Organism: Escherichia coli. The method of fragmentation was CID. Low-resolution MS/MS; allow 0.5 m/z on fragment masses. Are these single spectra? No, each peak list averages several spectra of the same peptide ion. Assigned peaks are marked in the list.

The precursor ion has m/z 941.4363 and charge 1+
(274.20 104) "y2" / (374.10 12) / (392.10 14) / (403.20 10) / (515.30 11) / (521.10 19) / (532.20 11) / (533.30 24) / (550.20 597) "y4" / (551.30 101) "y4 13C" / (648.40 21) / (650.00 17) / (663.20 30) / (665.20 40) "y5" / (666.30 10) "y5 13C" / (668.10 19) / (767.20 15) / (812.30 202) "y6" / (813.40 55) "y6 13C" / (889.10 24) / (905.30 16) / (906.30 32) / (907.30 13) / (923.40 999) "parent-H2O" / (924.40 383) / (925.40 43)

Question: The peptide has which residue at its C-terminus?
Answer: Arginine (R).

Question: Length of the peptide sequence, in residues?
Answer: Its length is 7 residues.

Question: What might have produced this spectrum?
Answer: EFDFEVR
Confidence in the match: 99%

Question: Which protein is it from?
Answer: Serine--tRNA ligase (serS, P0A8L1), residues 131 to 137.

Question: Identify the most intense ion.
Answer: m/z 923.40: parent-H2O, the whole peptide after loss of water.

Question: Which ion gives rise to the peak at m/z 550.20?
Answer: The signal at m/z 550.20 is annotated y4: the last 4 residues (FEVR), charge 1+.